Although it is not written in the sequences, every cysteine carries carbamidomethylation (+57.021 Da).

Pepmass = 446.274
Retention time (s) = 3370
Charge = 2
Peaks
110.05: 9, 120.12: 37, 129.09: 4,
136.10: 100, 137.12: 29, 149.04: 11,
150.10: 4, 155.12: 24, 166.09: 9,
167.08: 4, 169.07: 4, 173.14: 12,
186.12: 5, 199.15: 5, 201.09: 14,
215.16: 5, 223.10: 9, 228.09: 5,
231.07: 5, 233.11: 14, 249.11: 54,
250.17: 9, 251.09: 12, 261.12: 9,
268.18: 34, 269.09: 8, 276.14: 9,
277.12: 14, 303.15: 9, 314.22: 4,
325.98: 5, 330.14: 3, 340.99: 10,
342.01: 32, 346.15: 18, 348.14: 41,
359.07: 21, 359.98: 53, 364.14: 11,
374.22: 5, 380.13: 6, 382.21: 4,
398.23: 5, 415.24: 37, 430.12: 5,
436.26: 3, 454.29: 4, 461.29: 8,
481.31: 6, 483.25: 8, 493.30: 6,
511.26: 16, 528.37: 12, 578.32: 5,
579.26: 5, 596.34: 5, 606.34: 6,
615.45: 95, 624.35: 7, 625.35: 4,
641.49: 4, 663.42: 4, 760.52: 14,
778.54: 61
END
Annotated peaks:
155.12  y(1) +K[Label:13C(6)15N(2)]
268.18  y(2) +L
415.24  y(3) +F
528.37  y(4) +L
615.45  y(5) +S
778.54  y(6) +Y
277.12  b(2) +LY
364.14  b(3) +S
624.35  b(5) +LF
251.09  y(2)-NH3
398.23  y(3)-NH3
346.15  b(3)-H2O
606.34  b(5)-H2O
249.11  a(2)
596.34  a(5)
120.12  F immonium
136.10  Y immonium
625.35  b(5) iso1
Plausible peptides:
* LYSLFLK[Label:13C(6)15N(2)], 98%
Chemical formula: C39[13C]6H70N6[15N]2O10
Monoisotopic mass: 890.5357 Da
Intensity explained: 53%
Bonds covered: 6 of 6
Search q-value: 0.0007
Precursor neutral mass: 890.533 Da
Residues the ladder does not order: none

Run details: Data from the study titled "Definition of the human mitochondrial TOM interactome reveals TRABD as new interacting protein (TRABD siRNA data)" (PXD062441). Biological source: Homo sapiens. The study maps the human mitochondrial TOM complex interactome and identifies TRABD as a new interactor. In this dataset, HEK293 cells were treated with TRABD siRNA or non-targeting siRNA, SILAC labelled, and lysates were mixed to measure the effect of TRABD knockdown on the cellular proteome, in four biological replicates with a label switch. Sample details: strain: HEK293 Flp-In T-REx; material: whole cell lysate; medium: SILAC DMEM high glucose with 10% dialyzed FBS; time: 72 h after siRNA transfection; silac mix: TRABD siRNA versus non-targeting siRNA. The protein sample was treated with trypsin for digestion. Fragmentation was carried out by HCD, with Orbitrap Ascend as the instrument. Fragment masses are of low resolution, good to about 0.5 m/z.